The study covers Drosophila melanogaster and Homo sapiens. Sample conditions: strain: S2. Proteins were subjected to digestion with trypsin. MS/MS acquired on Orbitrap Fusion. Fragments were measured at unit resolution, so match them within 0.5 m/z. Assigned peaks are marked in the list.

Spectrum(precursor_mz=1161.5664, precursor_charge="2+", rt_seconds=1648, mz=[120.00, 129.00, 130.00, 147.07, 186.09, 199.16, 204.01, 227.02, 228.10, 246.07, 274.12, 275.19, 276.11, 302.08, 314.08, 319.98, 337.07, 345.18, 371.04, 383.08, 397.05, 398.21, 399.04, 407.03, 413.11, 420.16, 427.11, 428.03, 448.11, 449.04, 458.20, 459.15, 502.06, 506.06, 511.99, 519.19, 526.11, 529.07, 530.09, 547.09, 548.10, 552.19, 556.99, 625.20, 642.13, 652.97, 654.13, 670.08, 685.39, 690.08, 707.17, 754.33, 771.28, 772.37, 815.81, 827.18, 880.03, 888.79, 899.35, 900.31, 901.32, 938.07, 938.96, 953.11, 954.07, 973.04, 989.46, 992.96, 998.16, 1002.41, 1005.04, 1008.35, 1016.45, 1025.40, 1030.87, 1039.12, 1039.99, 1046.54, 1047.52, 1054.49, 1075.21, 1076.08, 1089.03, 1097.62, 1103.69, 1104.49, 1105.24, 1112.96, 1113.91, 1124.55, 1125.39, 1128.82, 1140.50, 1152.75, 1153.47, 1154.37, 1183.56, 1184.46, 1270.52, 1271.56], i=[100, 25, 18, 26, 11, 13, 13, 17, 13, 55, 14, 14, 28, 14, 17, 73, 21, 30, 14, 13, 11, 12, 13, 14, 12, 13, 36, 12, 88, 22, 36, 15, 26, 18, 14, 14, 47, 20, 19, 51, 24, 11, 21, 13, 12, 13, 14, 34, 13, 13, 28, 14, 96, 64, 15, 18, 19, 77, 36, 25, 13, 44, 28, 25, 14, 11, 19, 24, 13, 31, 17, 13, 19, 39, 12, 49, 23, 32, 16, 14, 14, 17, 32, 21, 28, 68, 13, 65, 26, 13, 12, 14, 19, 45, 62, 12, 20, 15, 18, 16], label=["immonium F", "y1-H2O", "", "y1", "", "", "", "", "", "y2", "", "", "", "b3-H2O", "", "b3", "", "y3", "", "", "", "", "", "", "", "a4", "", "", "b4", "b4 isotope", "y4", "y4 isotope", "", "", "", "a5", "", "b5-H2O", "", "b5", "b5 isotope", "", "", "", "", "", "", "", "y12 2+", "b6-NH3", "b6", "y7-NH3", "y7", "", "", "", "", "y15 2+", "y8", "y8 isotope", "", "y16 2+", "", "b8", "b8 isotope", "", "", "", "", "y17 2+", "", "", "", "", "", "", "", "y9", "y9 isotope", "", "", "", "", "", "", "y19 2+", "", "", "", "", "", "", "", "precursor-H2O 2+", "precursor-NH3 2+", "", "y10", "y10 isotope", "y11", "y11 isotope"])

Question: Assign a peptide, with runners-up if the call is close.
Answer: {"DGFQVC(cam)MDVSHFKPSELVVK": 0.99}

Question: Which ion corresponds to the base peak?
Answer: At m/z 120.00: immonium F, corresponding to the immonium ion of phenylalanine.

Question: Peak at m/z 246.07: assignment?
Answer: The peak at m/z 246.07 comes from y2, that is, the last 2 residues (VK), charge 1+.

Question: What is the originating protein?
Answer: Heat shock protein 23 (Hsp23, P02516, Drosophila melanogaster), residues 69 to 88.